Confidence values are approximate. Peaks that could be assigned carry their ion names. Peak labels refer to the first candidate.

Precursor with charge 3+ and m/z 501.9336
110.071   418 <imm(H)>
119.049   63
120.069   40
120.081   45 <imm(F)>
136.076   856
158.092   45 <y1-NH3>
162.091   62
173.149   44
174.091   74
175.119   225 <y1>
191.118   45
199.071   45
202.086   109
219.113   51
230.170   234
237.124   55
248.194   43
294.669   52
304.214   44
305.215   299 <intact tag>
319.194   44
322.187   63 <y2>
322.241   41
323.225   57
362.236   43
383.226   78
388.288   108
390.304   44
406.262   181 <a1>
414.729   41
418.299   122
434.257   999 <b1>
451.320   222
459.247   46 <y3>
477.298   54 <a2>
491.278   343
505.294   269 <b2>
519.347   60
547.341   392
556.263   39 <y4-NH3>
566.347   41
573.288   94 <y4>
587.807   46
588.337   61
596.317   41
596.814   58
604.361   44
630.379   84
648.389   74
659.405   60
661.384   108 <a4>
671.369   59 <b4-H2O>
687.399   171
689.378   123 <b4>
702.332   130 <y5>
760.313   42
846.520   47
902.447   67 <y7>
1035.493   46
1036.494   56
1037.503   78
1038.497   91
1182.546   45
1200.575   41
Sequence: (tmtpro)-EAPSIENHFR, 99%
Calculated mass: 1502.7802 Da | Explained intensity: 42% | Bonds covered: 9 of 9 | Protein match: Mitochondrial protein C2orf69 (C2orf69, Q8N8R5) | Position in protein: 371-380 | Precursor neutral mass: 1502.779 Da | Residues the ladder does not order: none

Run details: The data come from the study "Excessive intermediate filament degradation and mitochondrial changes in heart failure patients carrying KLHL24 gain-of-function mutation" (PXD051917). Origin (species): Homo sapiens. The protease here was trypsin. MS instrument: Orbitrap Exploris 480 | fragmentation: HCD.